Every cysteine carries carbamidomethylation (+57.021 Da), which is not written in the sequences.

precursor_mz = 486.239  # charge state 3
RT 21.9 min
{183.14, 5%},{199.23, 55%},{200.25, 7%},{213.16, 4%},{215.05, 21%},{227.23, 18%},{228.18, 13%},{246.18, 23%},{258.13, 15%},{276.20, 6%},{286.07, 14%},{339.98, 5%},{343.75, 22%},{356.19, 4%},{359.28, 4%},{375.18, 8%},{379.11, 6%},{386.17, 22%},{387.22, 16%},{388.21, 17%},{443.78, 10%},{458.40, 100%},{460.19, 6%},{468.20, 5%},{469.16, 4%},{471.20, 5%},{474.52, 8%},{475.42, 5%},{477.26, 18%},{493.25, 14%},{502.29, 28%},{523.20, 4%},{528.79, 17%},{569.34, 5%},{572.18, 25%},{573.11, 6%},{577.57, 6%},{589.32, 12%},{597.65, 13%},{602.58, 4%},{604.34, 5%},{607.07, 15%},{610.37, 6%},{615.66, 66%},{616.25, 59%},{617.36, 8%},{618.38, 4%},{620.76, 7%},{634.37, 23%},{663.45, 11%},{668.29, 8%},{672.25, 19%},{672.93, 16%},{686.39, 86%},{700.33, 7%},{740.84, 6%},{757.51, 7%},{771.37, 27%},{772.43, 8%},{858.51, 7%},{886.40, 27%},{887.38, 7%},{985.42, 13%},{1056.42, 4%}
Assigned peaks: y2+ 246.18, y3+ 375.18, y6+ 634.37, y7+ 771.37, y7++ 386.17, y7+++ 258.13, y8+ 886.40, y8++ 443.78, y9+ 985.42, y9++ 493.25, y10+ 1056.42, y10++ 528.79, y11++ 572.18, y12++ 615.66, y13++ 672.25, b2+ 227.23, b7+ 686.39, b7++ 343.75, y13-H2O++ 663.45, a2+ 199.23, y7+ iso1 772.43, y8+ iso1 887.38
ID: LLSSAVDHGSDEAR (secure, 99%)
PTMs: none
Chemical formula: C59H97N19O24
Monoisotopic mass: 1455.6954 Da
Backbone bonds with an ion: 10 of 13
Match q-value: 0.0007
Species: Mus musculus
Neutral mass: 1455.695 Da

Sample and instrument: Sampled organism(s): Mus musculus. Sample conditions: material: oncogene-expressing (E1A, HRas G12V) mouse embryonic fibroblasts; genotype: control shRNA (Renilla); medium: DMEM with 10% FBS. Enzyme used for proteolysis: trypsin. Acquisition: HCD on Orbitrap Eclipse. Fragment masses are of low resolution, good to about 0.5 m/z.